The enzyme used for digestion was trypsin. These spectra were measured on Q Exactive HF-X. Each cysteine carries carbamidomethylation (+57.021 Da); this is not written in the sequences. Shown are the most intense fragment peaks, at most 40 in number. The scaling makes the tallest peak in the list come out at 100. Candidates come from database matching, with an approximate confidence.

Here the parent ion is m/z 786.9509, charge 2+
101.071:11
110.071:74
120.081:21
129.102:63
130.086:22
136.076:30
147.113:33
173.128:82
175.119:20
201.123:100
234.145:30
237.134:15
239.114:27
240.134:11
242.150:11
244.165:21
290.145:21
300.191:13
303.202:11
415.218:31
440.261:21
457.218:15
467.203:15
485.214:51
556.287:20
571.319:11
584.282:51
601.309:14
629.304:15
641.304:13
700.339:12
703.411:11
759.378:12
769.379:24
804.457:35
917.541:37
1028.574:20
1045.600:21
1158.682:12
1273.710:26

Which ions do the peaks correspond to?
imm Q (101.071), y1-H2O (129.102), y1-NH3 (130.086), y1 (147.113), a2 (173.128), b2 (201.123), y2 (234.145), LQ internal (242.150), b3 (300.191), b4 (415.218), y6 (703.411), y7 (804.457), y8 (917.541), y9-NH3 (1028.574), y9 (1045.600), y10 (1158.682), y11 (1273.710)

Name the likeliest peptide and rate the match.
SLVDLQLTNNKISK
Posterior probability: 0.99

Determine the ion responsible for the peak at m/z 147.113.
Peak at m/z 147.113, assigned y1: the last residue (K), charge 1+.

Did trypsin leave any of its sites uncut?
1 missed, following K11.

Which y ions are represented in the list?
y1, y2, y6, y7, y8, y9, y10 and y11.